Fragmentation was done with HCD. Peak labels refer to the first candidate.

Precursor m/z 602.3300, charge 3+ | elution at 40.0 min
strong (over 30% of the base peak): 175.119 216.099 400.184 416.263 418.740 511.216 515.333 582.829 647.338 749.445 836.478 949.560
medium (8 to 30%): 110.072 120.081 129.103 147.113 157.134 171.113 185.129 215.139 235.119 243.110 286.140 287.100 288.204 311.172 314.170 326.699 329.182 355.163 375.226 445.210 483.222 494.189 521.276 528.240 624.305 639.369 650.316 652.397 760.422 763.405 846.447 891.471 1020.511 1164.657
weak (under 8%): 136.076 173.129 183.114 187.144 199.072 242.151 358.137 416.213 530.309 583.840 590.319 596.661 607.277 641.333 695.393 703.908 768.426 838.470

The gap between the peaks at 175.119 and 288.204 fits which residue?
Gap 113.085: leucine or isoleucine (L/I), residue mass 113.084.

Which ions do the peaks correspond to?
y1 +R (175.119); y2 +L (288.204); y4 +GA (416.263); y5 +V (515.333); y6 +H (652.397); y6²⁺ (326.699); y7 +P (749.445); y7²⁺ (375.226); y8 +S (836.478); y8²⁺ (418.740); y9 +L (949.560); y11 +SQ (1164.657); y11²⁺ (582.829); y12²⁺ +L (639.369); y14²⁺ +NQ (760.422); y16²⁺ +GD (846.447); b2 +LG (171.113); b3 +D (286.140); b4 +N (400.184); b5 +Q (528.240); b6 +L (641.333); y10-H2O²⁺ (530.309); b5-NH3 (511.216); b6-NH3 (624.305); precursor-NH3³⁺ (596.661); internal AL-CO (157.134); internal AL (185.129); internal SQ (216.099); internal PH (235.119); internal QL (242.151); internal NQ (243.110); internal GDN (287.100); internal QLS-H2O (311.172); internal QLS (329.182); internal DNQ (358.137); internal SQLS (416.213); imm(H) (110.072)

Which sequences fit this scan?
LGDNQLSQLSPHVGALR (99%)

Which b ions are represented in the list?
b2, b3, b4, b5 and b6.

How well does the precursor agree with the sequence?
The theoretical value, m/z 602.3270, yields a relative error of +5.0 ppm.

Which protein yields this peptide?
Volume-regulated anion channel subunit LRRC8E (LRRC8E, Q6NSJ5), residues 729 to 745.